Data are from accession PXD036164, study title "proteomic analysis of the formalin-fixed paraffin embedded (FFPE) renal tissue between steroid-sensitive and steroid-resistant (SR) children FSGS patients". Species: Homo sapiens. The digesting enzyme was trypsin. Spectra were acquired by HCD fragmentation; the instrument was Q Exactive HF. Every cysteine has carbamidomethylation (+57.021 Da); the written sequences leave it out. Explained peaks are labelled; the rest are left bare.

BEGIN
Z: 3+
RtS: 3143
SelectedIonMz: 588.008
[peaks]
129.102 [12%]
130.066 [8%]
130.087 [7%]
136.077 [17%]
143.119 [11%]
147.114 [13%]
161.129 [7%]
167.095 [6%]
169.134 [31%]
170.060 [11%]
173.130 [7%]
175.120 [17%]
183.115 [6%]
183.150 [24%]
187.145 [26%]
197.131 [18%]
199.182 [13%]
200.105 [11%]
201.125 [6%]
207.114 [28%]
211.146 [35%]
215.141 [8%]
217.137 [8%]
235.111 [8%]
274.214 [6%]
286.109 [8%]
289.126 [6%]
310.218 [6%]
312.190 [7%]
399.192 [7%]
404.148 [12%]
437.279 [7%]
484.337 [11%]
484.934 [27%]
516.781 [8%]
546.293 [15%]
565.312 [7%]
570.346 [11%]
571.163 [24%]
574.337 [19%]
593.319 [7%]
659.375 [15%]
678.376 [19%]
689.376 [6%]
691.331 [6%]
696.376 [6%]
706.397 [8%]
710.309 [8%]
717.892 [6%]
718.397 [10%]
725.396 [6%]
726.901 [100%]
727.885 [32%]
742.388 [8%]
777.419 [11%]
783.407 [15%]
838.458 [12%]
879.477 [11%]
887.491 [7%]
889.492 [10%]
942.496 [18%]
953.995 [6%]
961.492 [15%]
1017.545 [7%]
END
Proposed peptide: not identified